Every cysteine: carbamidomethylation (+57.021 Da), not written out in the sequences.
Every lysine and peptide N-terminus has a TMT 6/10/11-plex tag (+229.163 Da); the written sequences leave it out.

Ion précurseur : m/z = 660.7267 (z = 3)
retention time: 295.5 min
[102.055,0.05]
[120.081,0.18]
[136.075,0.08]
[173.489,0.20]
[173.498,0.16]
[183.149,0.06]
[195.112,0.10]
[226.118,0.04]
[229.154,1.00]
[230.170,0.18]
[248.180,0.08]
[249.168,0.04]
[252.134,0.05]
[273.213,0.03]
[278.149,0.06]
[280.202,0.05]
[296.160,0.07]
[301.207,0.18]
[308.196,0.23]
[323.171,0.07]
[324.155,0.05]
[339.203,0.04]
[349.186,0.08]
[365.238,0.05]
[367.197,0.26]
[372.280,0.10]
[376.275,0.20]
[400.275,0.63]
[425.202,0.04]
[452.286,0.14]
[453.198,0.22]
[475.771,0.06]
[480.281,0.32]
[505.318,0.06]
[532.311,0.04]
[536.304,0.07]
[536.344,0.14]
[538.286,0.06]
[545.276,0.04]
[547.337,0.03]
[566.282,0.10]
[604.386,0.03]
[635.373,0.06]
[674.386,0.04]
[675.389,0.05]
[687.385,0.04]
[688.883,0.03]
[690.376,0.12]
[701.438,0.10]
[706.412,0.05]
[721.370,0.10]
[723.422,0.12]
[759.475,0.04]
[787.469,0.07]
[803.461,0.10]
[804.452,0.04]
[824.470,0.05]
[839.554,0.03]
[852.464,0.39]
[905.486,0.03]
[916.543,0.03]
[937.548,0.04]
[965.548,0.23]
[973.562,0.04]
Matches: {"AVPPEEIPPTAIPPIPL": "80%"}
Annotated peaks: 102.06 (imm(E)) | 229.15 (y2) | 230.17 (cleaved tag) | 273.21 (a1) | 278.15 (int PPT-H2O) | 296.16 (int PPT) | 301.21 (b1) | 308.20 (int IPP) | 324.16 (int PPE) | 367.20 (int PPTA) | 372.28 (a2) | 400.28 (b2) | 453.20 (int PPEE) | 480.28 (int PPTAI) | 536.34 (y5) | 566.28 (int PPEEI) | 723.42 (b5) | 824.47 (a6) | 852.46 (b6) | 937.55 (a7) | 965.55 (b7)

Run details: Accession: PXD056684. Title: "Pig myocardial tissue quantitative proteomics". This sample is of Sus scrofa domesticus origin. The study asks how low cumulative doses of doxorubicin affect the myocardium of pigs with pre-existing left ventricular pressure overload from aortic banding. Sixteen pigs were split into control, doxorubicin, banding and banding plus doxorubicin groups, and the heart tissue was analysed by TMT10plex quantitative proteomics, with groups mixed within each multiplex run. Conditions of this sample: strain: Large White; material: myocardial tissue. Proteolysis was carried out with trypsin. Note that the data were acquired on Orbitrap Fusion with HCD fragmentation.